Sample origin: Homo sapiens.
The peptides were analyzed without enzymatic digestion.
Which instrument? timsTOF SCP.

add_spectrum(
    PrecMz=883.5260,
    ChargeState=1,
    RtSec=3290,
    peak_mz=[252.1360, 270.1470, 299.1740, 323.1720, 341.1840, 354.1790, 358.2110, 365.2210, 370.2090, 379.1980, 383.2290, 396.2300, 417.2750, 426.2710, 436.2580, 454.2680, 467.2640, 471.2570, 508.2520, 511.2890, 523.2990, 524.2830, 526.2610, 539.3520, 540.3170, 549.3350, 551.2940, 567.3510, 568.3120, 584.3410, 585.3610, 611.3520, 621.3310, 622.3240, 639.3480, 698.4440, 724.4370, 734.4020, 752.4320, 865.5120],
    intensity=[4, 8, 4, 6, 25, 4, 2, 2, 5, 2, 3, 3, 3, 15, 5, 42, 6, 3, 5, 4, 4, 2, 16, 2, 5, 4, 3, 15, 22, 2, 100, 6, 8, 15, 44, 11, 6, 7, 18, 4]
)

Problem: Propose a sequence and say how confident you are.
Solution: GQIPATALL (0.99)

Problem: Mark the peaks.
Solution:
585.36  y6
639.35  b7
454.27  internal PATAL
341.18  internal PATA
568.31  b6
752.43  b8
622.32  b7-NH3
567.35  y6-H2O
698.44  y7
621.33  b7-H2O
270.15  internal PAT
611.35  a7
724.44  a8
467.26  b5
540.32  a6
299.17  b3
865.51  prec-H2O
252.14  internal PAT-H2O
551.29  b6-NH3
417.28  y4
396.23  b4
383.23  internal IPAT
379.20  b4-NH3

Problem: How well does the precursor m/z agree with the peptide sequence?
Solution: m/z calculated: 883.5247. Resulting error: +1.4 ppm.

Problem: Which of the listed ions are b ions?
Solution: b3, b4, b5, b6, b7 and b8.